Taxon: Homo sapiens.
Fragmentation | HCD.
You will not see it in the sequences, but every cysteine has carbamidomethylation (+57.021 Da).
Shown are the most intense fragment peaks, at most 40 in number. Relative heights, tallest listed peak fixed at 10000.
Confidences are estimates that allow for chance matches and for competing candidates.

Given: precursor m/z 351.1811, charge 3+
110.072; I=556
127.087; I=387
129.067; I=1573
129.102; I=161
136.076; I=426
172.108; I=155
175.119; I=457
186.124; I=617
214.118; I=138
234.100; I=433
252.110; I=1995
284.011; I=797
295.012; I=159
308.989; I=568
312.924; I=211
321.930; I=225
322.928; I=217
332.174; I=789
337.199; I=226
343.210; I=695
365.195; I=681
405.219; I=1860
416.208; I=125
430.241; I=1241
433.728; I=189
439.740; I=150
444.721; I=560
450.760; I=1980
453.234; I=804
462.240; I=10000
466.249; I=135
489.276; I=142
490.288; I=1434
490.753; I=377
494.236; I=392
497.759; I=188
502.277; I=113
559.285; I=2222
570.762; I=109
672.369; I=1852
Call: GAGGHLESPAR
Estimated confidence: near certain, 99%
Modified residues: none | Calculated mass: 1050.5207 Da | Mass error: +0.8 ppm | Protein's organism: Homo sapiens | Neutral mass: 1050.521 Da | Order taken from the database: P9-A10
Peaks accounted for: {"110.07": "H immonium", "129.07": "b2", "172.11": "y3++", "175.12": "y1", "252.11": "GGH internal", "332.17": "y10+++", "343.21": "y3", "365.20": "GGHL internal", "405.22": "y7++", "430.24": "y4", "433.73": "y8++", "453.23": "y9-H2O++", "462.24": "y9++", "497.76": "y10++", "559.29": "y5", "672.37": "y6"}